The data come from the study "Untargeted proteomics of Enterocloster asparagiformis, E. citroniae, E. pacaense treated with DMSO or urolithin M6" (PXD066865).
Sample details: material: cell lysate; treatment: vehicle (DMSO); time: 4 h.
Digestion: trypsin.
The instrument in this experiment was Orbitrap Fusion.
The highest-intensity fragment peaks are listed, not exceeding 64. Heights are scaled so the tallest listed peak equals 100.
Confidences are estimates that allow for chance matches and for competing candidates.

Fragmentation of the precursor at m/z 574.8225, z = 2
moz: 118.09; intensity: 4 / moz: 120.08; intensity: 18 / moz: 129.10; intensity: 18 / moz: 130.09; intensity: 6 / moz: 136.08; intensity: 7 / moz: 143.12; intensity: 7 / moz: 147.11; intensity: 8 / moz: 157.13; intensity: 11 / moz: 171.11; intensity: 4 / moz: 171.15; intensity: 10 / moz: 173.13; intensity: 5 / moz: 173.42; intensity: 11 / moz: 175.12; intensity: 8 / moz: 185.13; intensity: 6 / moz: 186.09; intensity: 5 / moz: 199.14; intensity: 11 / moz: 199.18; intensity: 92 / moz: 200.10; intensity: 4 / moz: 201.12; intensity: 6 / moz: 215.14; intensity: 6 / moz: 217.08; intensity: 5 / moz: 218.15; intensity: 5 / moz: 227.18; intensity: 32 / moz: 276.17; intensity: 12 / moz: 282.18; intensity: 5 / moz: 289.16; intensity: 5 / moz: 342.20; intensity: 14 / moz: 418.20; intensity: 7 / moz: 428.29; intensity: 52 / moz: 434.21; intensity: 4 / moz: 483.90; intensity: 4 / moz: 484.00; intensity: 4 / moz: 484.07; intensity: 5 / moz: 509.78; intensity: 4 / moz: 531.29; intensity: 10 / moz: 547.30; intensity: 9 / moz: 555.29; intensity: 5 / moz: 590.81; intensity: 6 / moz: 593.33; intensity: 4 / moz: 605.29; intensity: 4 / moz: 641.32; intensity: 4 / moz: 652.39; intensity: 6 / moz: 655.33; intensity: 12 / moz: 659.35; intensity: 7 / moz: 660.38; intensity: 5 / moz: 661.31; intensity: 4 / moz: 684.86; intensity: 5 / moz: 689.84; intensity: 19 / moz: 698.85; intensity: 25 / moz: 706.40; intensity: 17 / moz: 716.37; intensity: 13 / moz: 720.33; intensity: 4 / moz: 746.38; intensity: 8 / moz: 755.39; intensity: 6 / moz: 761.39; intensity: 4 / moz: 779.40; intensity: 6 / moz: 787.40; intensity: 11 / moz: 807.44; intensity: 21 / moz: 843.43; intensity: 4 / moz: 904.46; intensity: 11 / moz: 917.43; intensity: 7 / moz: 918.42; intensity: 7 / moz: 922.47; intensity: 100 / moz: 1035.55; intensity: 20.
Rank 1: ILDTMFPLAK - 99%
Chemical formula: C54H89N11O14S | Calculated monoisotopic mass: 1147.6311 Da | Precursor error: -0.6 ppm | Matched intensity: 58% | Bonds covered: 7 of 9 | Measured neutral mass: 1147.630 Da | Residues the ladder does not order: M5-F6, P7-L8
Peak annotations: imm F = 120.08; y1-H2O = 129.10; y1-NH3 = 130.09; y1 = 147.11; int(LA-CO) = 157.13; int(LA) = 185.13; a2 = 199.18; y2-NH3 = 201.12; int(DT) = 217.08; y2 = 218.15; b2 = 227.18; int(PLA) = 282.18; b3 = 342.20; y4 = 428.29; y6 = 706.40; y7 = 807.44; y8-H2O = 904.46; y8 = 922.47; y9 = 1035.55